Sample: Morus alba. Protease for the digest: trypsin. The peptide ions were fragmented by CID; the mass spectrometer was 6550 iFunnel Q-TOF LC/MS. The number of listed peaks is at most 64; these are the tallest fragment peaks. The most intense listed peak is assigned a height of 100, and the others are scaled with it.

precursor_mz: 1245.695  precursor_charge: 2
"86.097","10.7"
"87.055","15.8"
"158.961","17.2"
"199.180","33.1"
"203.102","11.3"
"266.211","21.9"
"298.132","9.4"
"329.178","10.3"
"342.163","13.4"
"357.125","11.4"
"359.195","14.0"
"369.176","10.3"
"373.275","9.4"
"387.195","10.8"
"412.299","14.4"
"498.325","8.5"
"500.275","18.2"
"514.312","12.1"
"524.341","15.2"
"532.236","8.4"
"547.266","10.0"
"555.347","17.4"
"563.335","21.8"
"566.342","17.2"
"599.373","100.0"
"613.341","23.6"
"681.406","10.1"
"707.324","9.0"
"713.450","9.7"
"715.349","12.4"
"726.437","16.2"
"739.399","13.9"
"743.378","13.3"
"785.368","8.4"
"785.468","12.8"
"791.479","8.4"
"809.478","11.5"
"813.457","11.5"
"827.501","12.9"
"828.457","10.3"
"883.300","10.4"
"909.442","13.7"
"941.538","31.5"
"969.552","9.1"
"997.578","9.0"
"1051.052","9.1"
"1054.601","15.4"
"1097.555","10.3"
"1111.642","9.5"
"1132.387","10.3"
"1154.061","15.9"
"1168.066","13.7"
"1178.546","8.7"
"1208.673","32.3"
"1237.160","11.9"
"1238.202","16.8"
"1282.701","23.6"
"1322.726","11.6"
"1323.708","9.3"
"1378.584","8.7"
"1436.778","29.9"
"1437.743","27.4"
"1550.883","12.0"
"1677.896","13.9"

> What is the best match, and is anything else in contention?
IIAISDISGAINNPNGIDIPELLK (almost certain, 99%)

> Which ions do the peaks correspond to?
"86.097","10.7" [immonium L/I]
"87.055","15.8" [immonium N]
"158.961","17.2" [n/a]
"199.180","33.1" [a(2)]
"203.102","11.3" [n/a]
"266.211","21.9" [n/a]
"298.132","9.4" [n/a]
"329.178","10.3" [int(ISGA)]
"342.163","13.4" [n/a]
"357.125","11.4" [n/a]
"359.195","14.0" [n/a]
"369.176","10.3" [n/a]
"373.275","9.4" [y(3)]
"387.195","10.8" [n/a]
"412.299","14.4" [n/a]
"498.325","8.5" [b(5)]
"500.275","18.2" [n/a]
"514.312","12.1" [n/a]
"524.341","15.2" [n/a]
"532.236","8.4" [n/a]
"547.266","10.0" [n/a]
"555.347","17.4" [n/a]
"563.335","21.8" [n/a]
"566.342","17.2" [n/a]
"599.373","100.0" [y(5)]
"613.341","23.6" [b(6)]
"681.406","10.1" [n/a]
"707.324","9.0" [n/a]
"713.450","9.7" [n/a]
"715.349","12.4" [n/a]
"726.437","16.2" [b(7)]
"739.399","13.9" [n/a]
"743.378","13.3" [n/a]
"785.368","8.4" [n/a]
"785.468","12.8" [a(8)]
"791.479","8.4" [n/a]
"809.478","11.5" [y(7)-H2O]
"813.457","11.5" [b(8)]
"827.501","12.9" [y(7)]
"828.457","10.3" [n/a]
"883.300","10.4" [n/a]
"909.442","13.7" [n/a]
"941.538","31.5" [b(10)]
"969.552","9.1" [n/a]
"997.578","9.0" [y(9)]
"1051.052","9.1" [n/a]
"1054.601","15.4" [b(11)]
"1097.555","10.3" [n/a]
"1111.642","9.5" [y(10)]
"1132.387","10.3" [n/a]
"1154.061","15.9" [n/a]
"1168.066","13.7" [n/a]
"1178.546","8.7" [n/a]
"1208.673","32.3" [y(11)]
"1237.160","11.9" [precursor-NH3++]
"1238.202","16.8" [n/a]
"1282.701","23.6" [b(13)]
"1322.726","11.6" [y(12)]
"1323.708","9.3" [n/a]
"1378.584","8.7" [n/a]
"1436.778","29.9" [y(13)]
"1437.743","27.4" [n/a]
"1550.883","12.0" [n/a]
"1677.896","13.9" [y(16)]

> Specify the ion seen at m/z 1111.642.
That's y(10) at m/z 1111.642, in other words the last 10 residues (NGIDIPELLK), charge 1+.

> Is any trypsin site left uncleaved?
No.

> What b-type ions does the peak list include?
b5, b6, b7, b8, b10, b11 and b13.